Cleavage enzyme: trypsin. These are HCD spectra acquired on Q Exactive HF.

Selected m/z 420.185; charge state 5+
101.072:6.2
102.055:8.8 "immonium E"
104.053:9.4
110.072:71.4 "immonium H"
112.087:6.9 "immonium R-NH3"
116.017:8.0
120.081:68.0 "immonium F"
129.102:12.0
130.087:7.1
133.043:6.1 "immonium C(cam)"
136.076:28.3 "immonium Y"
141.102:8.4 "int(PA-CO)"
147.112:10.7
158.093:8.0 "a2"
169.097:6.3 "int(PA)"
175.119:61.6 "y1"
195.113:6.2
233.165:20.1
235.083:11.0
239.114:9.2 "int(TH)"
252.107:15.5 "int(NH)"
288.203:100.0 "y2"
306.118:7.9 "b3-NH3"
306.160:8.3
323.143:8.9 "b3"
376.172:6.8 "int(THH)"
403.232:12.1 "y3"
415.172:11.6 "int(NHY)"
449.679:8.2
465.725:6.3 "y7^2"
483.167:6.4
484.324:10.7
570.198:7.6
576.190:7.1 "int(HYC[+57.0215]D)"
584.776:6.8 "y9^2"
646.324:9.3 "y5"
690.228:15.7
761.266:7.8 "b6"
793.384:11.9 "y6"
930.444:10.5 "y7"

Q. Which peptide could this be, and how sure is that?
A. ANHYC[+57.0215]DPATHHFNEDIR, probability 0.99

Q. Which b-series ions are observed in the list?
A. b3 and b6.

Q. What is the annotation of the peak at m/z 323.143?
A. Peak at m/z 323.143, assigned b3: the first 3 residues (ANH), charge 1+.

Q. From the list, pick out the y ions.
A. y1, y2, y3, y5, y6, y7 and y9.

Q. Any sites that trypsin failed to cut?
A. No.